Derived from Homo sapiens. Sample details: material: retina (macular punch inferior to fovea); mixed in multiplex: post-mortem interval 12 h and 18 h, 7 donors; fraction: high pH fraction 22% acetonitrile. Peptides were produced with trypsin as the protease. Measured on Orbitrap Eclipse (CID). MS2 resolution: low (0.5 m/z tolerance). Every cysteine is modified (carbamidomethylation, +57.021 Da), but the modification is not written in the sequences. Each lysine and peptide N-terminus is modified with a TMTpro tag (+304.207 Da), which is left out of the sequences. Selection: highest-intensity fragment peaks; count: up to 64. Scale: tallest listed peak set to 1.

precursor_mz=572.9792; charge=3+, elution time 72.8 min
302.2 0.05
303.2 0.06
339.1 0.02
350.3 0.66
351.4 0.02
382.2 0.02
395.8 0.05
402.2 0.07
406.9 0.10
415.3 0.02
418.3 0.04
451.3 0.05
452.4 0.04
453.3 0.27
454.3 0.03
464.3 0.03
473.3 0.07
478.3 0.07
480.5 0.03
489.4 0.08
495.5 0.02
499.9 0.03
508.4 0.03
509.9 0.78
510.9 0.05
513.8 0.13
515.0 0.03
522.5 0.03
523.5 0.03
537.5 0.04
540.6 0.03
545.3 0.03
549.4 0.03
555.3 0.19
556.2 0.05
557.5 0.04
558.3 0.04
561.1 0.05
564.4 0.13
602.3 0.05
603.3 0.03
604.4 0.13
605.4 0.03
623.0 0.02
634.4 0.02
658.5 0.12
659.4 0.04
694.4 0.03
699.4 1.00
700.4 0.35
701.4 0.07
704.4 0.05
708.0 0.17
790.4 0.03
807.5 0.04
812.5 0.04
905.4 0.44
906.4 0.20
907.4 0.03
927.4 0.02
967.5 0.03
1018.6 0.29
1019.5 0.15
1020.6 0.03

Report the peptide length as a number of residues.
Number of residues: 12.

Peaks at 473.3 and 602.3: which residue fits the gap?
The match is glutamate (E): gap 129.0, residue mass 129.0.

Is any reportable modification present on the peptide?
No modifications to list.

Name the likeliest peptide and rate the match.
#1 LGEWDLPEAVQR	99%

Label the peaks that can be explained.
y(2) 303.2, y(6)^2+ 350.3, y(3) 402.2, y(7)^2+ 406.9, b(1) 418.3, b(5)^2+ 453.3, y(8)^2+ 464.3, y(4) 473.3, b(6)^2+ 509.9, y(5) 602.3, y(5) isotope 603.3, b(3) 604.4, b(3) isotope 605.4, b(9)^2+ 658.5, y(6) 699.4, y(6) isotope 700.4, b(10)^2+ 708.0, b(4) 790.4, y(7) 812.5, b(5) 905.4, b(5) isotope 906.4, y(8) 927.4, b(6) 1018.6, b(6) isotope 1019.5

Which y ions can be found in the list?
y2, y3, y4, y5, y6, y7 and y8.

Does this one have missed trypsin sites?
Missed sites: 0.

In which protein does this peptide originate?
Threonine--tRNA ligase, mitochondrial (TARS2, Q9BW92), residues 691 to 702.

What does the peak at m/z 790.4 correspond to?
The peak at m/z 790.4 is assigned to b(4), which represents the first 4 residues (LGEW), charge 1+.